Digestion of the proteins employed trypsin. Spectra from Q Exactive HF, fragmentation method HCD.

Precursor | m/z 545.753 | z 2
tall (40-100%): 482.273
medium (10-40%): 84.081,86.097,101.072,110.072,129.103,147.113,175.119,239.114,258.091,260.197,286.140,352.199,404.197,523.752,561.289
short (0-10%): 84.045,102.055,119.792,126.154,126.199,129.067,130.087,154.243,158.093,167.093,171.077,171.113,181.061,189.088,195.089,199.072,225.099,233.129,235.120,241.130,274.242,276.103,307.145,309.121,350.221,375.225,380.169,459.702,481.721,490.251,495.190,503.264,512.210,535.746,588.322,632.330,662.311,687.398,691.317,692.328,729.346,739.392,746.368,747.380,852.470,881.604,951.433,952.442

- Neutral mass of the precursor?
  Computed: 1089.491 Da. Method: (m/z − 1.00728) × 2.

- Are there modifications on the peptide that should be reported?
  No modifications to list.

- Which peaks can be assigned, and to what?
  147.113,y1 +K
260.197,y2 +L
375.225,y3 +D
490.251,y4 +D
561.289,y5 +A
632.330,y6 +A
746.368,y7 +N
129.103,y1-H2O
130.087,y1-NH3
729.346,y7-NH3
199.072,b2-H2O
512.210,b5-H2O
102.055,a1
189.088,a2
84.045,imm(E-H2O)
84.081,imm(K-NH3)
86.097,imm(L/I)
101.072,imm(Q)

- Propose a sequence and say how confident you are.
  ESQNAADDLK (99%)
Likely co-fragmented peptide: THIVHVPC[+57.0215]K, charge 2, m/z 545.80; its peaks: b2 239.114, y2 307.145, b3 352.199, y3 404.197, y4 503.264, b5 588.322, b6 687.398, y6 739.392